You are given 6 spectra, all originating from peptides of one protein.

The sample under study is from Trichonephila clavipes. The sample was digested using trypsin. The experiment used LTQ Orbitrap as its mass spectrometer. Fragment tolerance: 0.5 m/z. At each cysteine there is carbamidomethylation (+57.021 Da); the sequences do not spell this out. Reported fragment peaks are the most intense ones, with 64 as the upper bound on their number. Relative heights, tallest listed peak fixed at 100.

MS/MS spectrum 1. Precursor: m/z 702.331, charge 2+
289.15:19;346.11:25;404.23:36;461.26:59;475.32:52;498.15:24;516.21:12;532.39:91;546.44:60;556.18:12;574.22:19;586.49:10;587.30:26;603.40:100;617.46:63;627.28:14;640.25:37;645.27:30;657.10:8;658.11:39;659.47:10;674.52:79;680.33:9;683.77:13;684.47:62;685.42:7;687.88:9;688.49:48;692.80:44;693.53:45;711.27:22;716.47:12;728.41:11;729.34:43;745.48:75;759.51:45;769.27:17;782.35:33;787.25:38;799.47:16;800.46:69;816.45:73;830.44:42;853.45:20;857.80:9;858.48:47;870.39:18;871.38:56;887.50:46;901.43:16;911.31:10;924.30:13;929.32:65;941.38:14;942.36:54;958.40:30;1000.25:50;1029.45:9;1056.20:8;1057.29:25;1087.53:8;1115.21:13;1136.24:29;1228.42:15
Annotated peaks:
289.15 y3 or a4
404.23 y4 or b5
475.32 y5 or b6
546.44 y6
556.18 b7-H2O
574.22 b7
617.46 y7
627.28 b8-H2O
645.27 b8
688.49 y8
693.53 precursor-H2O++
716.47 b9
759.51 y9
769.27 b10-H2O
787.25 b10
830.44 y10
858.48 b11
929.32 y11 or b12
Peptide: GGDSSAVAAAAAADGGR - 0.99

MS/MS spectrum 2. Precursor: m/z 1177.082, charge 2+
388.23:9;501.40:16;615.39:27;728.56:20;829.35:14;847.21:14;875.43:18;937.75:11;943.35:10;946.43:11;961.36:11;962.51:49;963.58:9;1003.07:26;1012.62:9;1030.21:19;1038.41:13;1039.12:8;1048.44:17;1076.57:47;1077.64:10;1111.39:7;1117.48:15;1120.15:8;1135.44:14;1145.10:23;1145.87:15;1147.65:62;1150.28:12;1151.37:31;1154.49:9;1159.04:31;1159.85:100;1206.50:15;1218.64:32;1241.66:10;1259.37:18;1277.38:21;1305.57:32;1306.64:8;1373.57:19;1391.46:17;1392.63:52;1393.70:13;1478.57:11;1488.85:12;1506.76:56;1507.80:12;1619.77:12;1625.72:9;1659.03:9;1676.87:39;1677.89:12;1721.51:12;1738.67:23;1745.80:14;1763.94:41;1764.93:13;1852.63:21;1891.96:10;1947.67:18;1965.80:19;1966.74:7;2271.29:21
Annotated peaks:
388.23 y3
501.40 y4
615.39 y5
728.56 y6
829.35 b8-H2O
847.21 b8
875.43 y7
943.35 b9-H2O
946.43 y18++
961.36 b9
962.51 y8
963.58 y8 iso1
1003.07 y19++
1038.41 y20++
1048.44 b10
1076.57 y9
1077.64 y9 iso1
1111.39 y21-H2O++
1117.48 b11-H2O
1120.15 y21++
1135.44 b11
1147.65 y10
1206.50 b12
1218.64 y11
1277.38 b13
1305.57 y12
1306.64 y12 iso1
1373.57 b14-H2O
1391.46 b14
1392.63 y13
1393.70 y13 iso1
1478.57 b15
1506.76 y14
1507.80 y14 iso1
1619.77 y15
1625.72 b16
1676.87 y16
1677.89 y16 iso1
1738.67 b17
1745.80 y17-H2O
1763.94 y17
1764.93 y17 iso1
1852.63 b18
1891.96 y18
1965.80 b19
1966.74 b19 iso1
Peptide: NYALQSGLNSSAANSM[+15.9949]LNLVNR - 0.99

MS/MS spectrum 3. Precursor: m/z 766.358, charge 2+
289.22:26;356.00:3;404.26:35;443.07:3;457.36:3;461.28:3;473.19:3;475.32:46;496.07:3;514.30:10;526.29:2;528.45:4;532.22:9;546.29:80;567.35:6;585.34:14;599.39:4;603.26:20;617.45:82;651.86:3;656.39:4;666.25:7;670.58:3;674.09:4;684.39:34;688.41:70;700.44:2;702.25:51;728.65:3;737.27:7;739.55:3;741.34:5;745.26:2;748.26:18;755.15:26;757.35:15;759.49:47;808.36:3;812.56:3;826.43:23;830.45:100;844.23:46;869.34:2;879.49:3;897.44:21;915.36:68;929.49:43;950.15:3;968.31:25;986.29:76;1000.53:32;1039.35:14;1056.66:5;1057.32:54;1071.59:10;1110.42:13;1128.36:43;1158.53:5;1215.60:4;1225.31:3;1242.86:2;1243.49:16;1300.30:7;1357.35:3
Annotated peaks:
289.22 y3
356.00 b5-H2O
404.26 y4
443.07 b6-H2O
457.36 y5-H2O
461.28 b6
475.32 y5
514.30 b7-H2O
532.22 b7
546.29 y6
585.34 b8-H2O
603.26 b8
617.45 y7
651.86 y16++
684.39 b9-H2O
688.41 y8
702.25 b9
741.34 y9-H2O
755.15 b10-H2O
757.35 precursor-H2O++
759.49 y9
812.56 y10-H2O
826.43 b11-H2O
830.45 y10
844.23 b11
897.44 b12-H2O
915.36 b12
929.49 y11
968.31 b13-H2O
986.29 b13
1000.53 y12
1039.35 b14-H2O
1057.32 b14
1071.59 y13
1110.42 b15-H2O
1128.36 b15
1158.53 y14
1243.49 b16
Peptide: GGDSGSAAVAAAAAADGGR - 0.99

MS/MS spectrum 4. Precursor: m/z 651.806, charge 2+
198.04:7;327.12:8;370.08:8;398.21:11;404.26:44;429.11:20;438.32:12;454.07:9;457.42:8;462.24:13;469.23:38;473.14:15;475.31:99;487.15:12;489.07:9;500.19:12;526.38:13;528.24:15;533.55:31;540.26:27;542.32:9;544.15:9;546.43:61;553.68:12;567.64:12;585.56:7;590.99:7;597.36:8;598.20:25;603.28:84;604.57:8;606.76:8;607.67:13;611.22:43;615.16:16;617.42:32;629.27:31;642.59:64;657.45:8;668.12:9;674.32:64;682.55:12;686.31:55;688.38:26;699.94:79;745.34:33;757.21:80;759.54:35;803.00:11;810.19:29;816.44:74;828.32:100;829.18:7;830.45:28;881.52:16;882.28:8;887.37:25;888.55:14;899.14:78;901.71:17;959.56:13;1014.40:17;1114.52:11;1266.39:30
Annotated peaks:
327.12 b4-H2O
398.21 b5-H2O
404.26 y4
457.42 y5-H2O
469.23 b6-H2O
475.31 y5
487.15 b6
528.24 y6-H2O
540.26 b7-H2O
546.43 y6
603.28 y7
611.22 b8-H2O
629.27 b8
642.59 precursor-H2O++
657.45 y8-NH3
674.32 y8
745.34 y9
757.21 b10
816.44 y10
828.32 b11
829.18 b11 iso1
881.52 b12-H2O
887.37 y11
888.55 y11 iso1
1014.40 b13
Peptide: ESGAAAAAAGAADGGR - 0.98

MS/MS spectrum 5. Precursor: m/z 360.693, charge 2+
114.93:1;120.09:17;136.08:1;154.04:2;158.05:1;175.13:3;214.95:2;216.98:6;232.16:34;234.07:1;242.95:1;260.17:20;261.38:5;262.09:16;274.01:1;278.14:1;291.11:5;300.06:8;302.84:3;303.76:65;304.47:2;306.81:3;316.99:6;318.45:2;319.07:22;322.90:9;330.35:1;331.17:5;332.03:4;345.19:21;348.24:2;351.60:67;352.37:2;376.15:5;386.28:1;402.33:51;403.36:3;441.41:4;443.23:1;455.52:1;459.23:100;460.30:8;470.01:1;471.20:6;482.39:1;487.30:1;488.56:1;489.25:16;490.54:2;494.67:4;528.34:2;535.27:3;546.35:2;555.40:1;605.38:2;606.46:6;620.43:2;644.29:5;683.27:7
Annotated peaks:
120.09 immonium F
175.13 y1
232.16 y2
262.09 b3
291.11 a4
303.76 y6++
319.07 b4
345.19 y3
351.60 precursor-H2O++
376.15 b5
402.33 y4
403.36 y4 iso1
459.23 y5
460.30 y5 iso1
471.20 b6-H2O
489.25 b6
528.34 b7-H2O
606.46 y6
Peptide: GGFGGLGR - 0.99

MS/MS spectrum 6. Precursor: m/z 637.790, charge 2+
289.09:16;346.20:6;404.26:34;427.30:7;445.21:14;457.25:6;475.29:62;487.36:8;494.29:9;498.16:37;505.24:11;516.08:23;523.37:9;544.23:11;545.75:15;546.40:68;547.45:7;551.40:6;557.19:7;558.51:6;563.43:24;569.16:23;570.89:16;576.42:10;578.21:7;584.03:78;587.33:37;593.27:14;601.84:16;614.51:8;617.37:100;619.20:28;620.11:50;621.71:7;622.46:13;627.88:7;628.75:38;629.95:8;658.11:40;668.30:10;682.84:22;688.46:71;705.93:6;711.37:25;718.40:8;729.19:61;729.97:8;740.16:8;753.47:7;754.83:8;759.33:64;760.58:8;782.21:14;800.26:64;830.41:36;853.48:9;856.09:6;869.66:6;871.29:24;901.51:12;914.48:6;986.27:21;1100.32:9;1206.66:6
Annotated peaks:
289.09 y3 or a4
346.20 a5
404.26 y4
427.30 b6-H2O
445.21 b6
457.25 y5-H2O
475.29 y5
498.16 b7-H2O
516.08 b7
523.37 y13++
546.40 y6
547.45 y6 iso1
569.16 b8-H2O
587.33 b8
617.37 y7
628.75 precursor-H2O++
658.11 b9
688.46 y8
711.37 b10-H2O
729.19 b10
759.33 y9
782.21 b11-H2O
800.26 b11
830.41 y10
853.48 b12-H2O
871.29 b12
901.51 y11
986.27 b13
1100.32 b15
Peptide: GGDSGAAAAAAADGGR - 0.99

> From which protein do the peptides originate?
Major ampullate spidroin 3B variant 3 (MaSp3B3, A0A8X6WIM3).